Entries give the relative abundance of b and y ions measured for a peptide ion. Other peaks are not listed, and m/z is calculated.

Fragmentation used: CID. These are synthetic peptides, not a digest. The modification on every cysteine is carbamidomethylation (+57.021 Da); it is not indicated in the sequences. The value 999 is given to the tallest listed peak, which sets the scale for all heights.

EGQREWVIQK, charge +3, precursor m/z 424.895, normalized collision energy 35
138.089|1 (y2^2);
147.113|118 (y1);
187.071|27 (b2);
194.631|55 (y3^2);
236.119|1 (b4^2);
244.166|141 (y4^2);
275.171|75 (y2);
315.130|4 (b3);
337.205|72 (y5^2);
388.255|999 (y3);
393.680|50 (b6^2);
401.727|19 (y6^2);
443.214|25 (b7^2);
471.231|31 (b4);
479.777|76 (y7^2);
487.324|834 (y4);
543.806|25 (y8^2);
563.786|33 (b9^2);
572.317|34 (y9^2);
600.274|7 (b5);
673.403|81 (y5);
786.353|3 (b6);
802.446|20 (y6);
885.421|2 (b7)

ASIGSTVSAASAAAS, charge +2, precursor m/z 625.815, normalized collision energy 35
177.087|10 (y2);
248.124|13 (y3);
272.160|22 (b3);
319.161|42 (y4);
329.182|20 (b4);
406.193|140 (y5);
416.214|37 (b5);
477.230|127 (y6);
517.262|135 (b6);
548.267|83 (y7);
616.330|999 (b7);
635.299|178 (y8);
703.362|76 (b8);
734.368|66 (y9);
774.399|218 (b9);
835.416|75 (y10);
845.436|203 (b10);
922.448|18 (y11);
932.468|72 (b11);
979.469|45 (y12);
1003.505|100 (b12);
1074.543|142 (b13);
1092.553|2 (y13);
1145.580|19 (b14)

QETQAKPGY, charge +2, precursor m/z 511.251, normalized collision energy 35
182.081|36 (y1);
232.629|1 (y4^2);
239.103|19 (y2);
258.108|125 (b2);
332.177|78 (y6^2);
336.155|865 (y3);
343.677|31 (b6^2);
359.156|63 (b3);
382.701|334 (y7^2);
420.714|19 (b8^2);
447.222|8 (y8^2);
464.250|999 (y4);
487.215|29 (b4);
535.287|721 (y5);
558.252|71 (b5);
663.346|140 (y6);
686.347|108 (b6);
764.394|297 (y7);
783.400|1 (b7);
840.421|6 (b8);
893.436|7 (y8)

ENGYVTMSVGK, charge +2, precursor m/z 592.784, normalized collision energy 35
204.134|109 (y2);
244.093|43 (b2);
261.141|18 (y5^2);
301.114|21 (b3);
303.203|92 (y3);
361.199|7 (y7^2);
390.235|274 (y4);
442.731|18 (y8^2);
464.178|84 (b4);
471.242|45 (y9^2);
521.275|230 (y5);
528.263|118 (y10^2);
563.246|64 (b5);
622.323|999 (y6);
664.294|14 (b6);
721.391|648 (y7);
795.334|11 (b7);
882.366|9 (b8);
884.455|57 (y8);
941.476|153 (y9);
981.435|26 (b9);
1038.456|21 (b10);
1055.519|18 (y10)

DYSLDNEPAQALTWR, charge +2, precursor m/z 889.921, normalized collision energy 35
279.098|8 (b2);
361.198|74 (y2);
366.130|22 (b3);
423.235|1 (y7^2);
462.246|254 (y3);
471.761|4 (y8^2);
479.214|13 (b4);
536.283|2 (y9^2);
575.330|144 (y4);
593.304|9 (y10^2);
594.241|37 (b5);
646.367|216 (y5);
650.818|6 (y11^2);
707.360|69 (y12^2);
708.284|36 (b6);
750.876|131 (y13^2);
774.426|99 (y6);
832.407|33 (y14^2);
837.326|327 (b7);
845.463|29 (y7);
934.379|6 (b8);
942.516|999 (y8);
1005.416|25 (b9);
1071.558|140 (y9);
1133.475|66 (b10);
1185.601|119 (y10);
1204.512|67 (b11);
1300.628|204 (y11);
1317.596|135 (b12);
1413.712|13 (y12);
1418.643|46 (b13);
1500.744|6 (y13);
1604.723|29 (b14)

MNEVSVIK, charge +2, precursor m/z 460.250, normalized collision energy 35
147.113|65 (y1);
223.652|1 (y4^2);
246.091|330 (b2);
260.197|89 (y2);
273.186|1 (y5^2);
337.708|6 (y6^2);
359.265|64 (y3);
375.133|228 (b3);
394.729|48 (y7^2);
446.297|503 (y4);
474.202|50 (b4);
545.366|434 (y5);
561.234|15 (b5);
660.302|21 (b6);
674.408|999 (y6);
773.386|28 (b7);
788.451|724 (y7)

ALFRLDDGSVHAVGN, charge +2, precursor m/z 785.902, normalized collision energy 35
289.151|4 (y3);
332.197|2 (b3);
342.177|20 (y7^2);
360.188|17 (y4);
416.222|1 (b7^2);
428.201|6 (y9^2);
488.248|16 (b9^2);
488.298|16 (b4);
497.247|91 (y5);
537.783|8 (b10^2);
542.257|15 (y11^2);
596.315|21 (y6);
601.382|13 (b5);
606.312|509 (b11^2);
620.307|17 (y12^2);
641.831|999 (b12^2);
683.347|15 (y7);
691.365|801 (b13^2);
693.842|25 (y13^2);
716.409|111 (b6);
719.875|294 (b14^2);
740.369|158 (y8);
750.384|32 (y14^2);
831.436|324 (b7);
855.396|50 (y9);
888.457|17 (b8);
970.422|16 (y10);
975.489|51 (b9);
1074.558|285 (b10);
1083.506|6 (y11);
1211.617|100 (b11);
1239.608|3 (y12);
1282.654|27 (b12);
1381.722|2 (b13);
1386.676|2 (y13);
1438.744|3 (b14)

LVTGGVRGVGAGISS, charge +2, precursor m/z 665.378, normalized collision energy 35
193.082|48 (y2);
213.160|53 (b2);
306.166|17 (y3);
314.207|50 (b3);
342.214|5 (b7^2);
363.187|63 (y4);
371.229|15 (b4);
402.222|1 (y9^2);
420.259|4 (b9^2);
428.250|28 (b5);
434.225|68 (y5);
448.769|2 (b10^2);
480.267|5 (y11^2);
484.288|30 (b11^2);
491.246|422 (y6);
512.799|328 (b12^2);
527.319|75 (b6);
559.302|578 (y13^2);
569.341|999 (b13^2);
590.314|73 (y7);
608.836|26 (y14^2);
612.857|627 (b14^2);
647.336|299 (y8);
683.420|237 (b7);
740.441|43 (b8);
803.437|208 (y9);
839.510|980 (b9);
896.531|168 (b10);
902.505|48 (y10);
959.527|92 (y11);
967.568|414 (b11);
1016.548|151 (y12);
1024.590|327 (b12);
1117.596|361 (y13);
1137.674|419 (b13);
1216.664|2 (y14);
1224.706|1 (b14)

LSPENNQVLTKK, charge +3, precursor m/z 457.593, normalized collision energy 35
138.108|2 (y2^2);
147.113|1 (y1);
201.123|90 (b2);
245.173|1 (y4^2);
275.208|1 (y2);
294.708|1 (y5^2);
298.176|1 (b3);
376.255|1 (y3);
415.758|1 (y7^2);
427.219|1 (b4);
472.780|4 (y8^2);
489.340|3 (y4);
537.301|3 (y9^2);
541.262|1 (b5);
585.828|999 (y10^2);
588.408|3 (y5);
612.833|1 (b11^2);
629.344|47 (y11^2);
655.305|1 (b6);
716.466|1 (y6);
783.363|1 (b7);
830.509|1 (y7);
882.432|1 (b8);
944.552|1 (y8);
1096.563|1 (b10)

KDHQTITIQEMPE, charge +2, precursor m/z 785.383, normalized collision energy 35
244.129|4 (b2);
245.113|53 (y2);
362.193|2 (b6^2);
376.154|4 (y3);
381.188|2 (b3);
469.259|5 (b8^2);
505.196|4 (y4);
509.247|6 (b4);
533.288|7 (b9^2);
610.294|13 (b5);
633.255|14 (y5);
663.330|69 (b11^2);
663.822|999 (y11^2);
711.856|824 (b12^2);
721.335|34 (y12^2);
723.378|10 (b6);
746.339|17 (y6);
824.426|18 (b7);
847.387|1 (y7);
937.510|3 (b8);
960.471|1 (y8);
1061.518|14 (y9);
1065.569|29 (b9);
1189.577|1 (y10);
1194.611|11 (b10);
1325.652|10 (b11);
1326.636|63 (y11);
1422.705|5 (b12);
1441.663|23 (y12)

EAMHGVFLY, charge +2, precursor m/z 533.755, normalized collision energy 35
182.081|510 (y1);
201.087|4 (b2);
295.165|318 (y2);
332.127|2 (b3);
386.676|15 (b7^2);
442.234|295 (y3);
443.218|394 (b8^2);
469.186|23 (b4);
469.234|23 (y8^2);
526.208|8 (b5);
598.324|8 (y5);
625.276|298 (b6);
735.382|19 (y6);
772.345|312 (b7);
866.423|44 (y7);
885.429|999 (b8)

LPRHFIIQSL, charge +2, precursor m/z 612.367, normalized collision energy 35
211.144|2 (b2);
219.134|23 (y2);
326.190|15 (b5^2);
347.193|68 (y3);
367.245|21 (b3);
382.732|78 (b6^2);
439.274|131 (b7^2);
460.277|59 (y4);
503.303|999 (b8^2);
507.298|15 (y8^2);
546.819|511 (b9^2);
555.825|121 (y9^2);
573.361|20 (y5);
651.373|99 (b5);
720.429|17 (y6);
764.457|398 (b6);
857.488|38 (y7);
877.541|411 (b7);
1005.599|51 (b8);
1013.589|10 (y8);
1092.631|3 (b9);
1110.642|3 (y9)